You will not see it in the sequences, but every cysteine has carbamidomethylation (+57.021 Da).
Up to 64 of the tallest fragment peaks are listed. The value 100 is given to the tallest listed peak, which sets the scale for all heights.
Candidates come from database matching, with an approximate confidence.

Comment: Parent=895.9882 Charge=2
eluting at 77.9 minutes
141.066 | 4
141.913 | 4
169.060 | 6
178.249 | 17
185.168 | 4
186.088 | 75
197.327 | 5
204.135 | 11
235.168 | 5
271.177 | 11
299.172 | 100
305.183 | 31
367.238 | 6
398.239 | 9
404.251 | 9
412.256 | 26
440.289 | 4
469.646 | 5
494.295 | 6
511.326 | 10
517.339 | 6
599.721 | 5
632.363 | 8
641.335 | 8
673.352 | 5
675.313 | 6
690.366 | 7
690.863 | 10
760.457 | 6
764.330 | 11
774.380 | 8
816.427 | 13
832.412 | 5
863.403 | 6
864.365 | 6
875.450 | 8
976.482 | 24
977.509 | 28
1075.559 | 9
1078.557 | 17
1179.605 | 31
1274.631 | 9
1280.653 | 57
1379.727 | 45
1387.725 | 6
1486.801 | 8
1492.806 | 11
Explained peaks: 299.172 b(3), 186.088 b(2), 1280.653 y(12), 1379.727 y(13), 1179.605 y(11), 305.183 y(3), 977.509 y(9), 412.256 b(4), 1078.557 y(10), 271.177 a(3), 204.135 y(2), 1492.806 y(14), 690.863 y(13) 2+ iso1, 511.326 b(5), 404.251 y(4), 632.363 y(6), 1486.801 b(14), 690.366 y(13) 2+, 1387.725 b(13), 494.295 b(5)-NH3, 169.060 b(2)-NH3, 760.457 y(7), 517.339 y(5), 440.289 int. NIIV
Candidate peptides: {"ANIIVTTTGCKDIVTGK": "99%"}
Molecular formula: C76H135N21O26S; Error: +0.6 ppm; Explained intensity: 75%; Protein's organism: Caenorhabditis elegans; Neutral mass: 1789.962 Da

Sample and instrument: Sample from Caenorhabditis elegans. Recorded for this sample: material: whole body; genotype: wild type; treatment: Escherichia coli OP50 (control); time: 12 h post L4 (young adult); medium: peptone-free medium plates. Digestion protease: trypsin. Instrument and fragmentation method: Orbitrap Fusion Lumos, HCD.